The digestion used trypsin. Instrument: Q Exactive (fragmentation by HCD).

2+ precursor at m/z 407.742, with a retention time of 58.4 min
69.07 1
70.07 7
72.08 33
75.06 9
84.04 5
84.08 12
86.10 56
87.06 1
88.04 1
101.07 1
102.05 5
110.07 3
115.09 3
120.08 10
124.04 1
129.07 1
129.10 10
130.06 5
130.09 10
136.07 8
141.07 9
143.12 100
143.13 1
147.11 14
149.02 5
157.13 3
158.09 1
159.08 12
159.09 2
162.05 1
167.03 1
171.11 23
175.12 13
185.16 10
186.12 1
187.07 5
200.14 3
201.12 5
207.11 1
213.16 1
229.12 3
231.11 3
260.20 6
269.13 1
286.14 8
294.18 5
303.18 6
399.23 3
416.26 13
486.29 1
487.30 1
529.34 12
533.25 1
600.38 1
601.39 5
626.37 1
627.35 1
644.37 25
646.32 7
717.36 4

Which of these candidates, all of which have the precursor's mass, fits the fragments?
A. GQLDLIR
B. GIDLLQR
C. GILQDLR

Best fit: B
b and y ions matched to peaks: 1 for A, 8 for B and 3 for C.

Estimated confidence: 98%
Peak annotations:
a2: 143.12
imm(L/I): 86.10
y5: 644.37
b2: 171.11
y3: 416.26
y1: 175.12
y4: 529.34
b3: 286.14
y2: 303.18
imm(Q-NH3): 84.04
internal ID-CO: 201.12
b4: 399.23
internal ID: 229.12
imm(Q): 101.07
y1-NH3: 158.09
y5-NH3: 627.35
y5-H2O: 626.37
imm(D): 88.04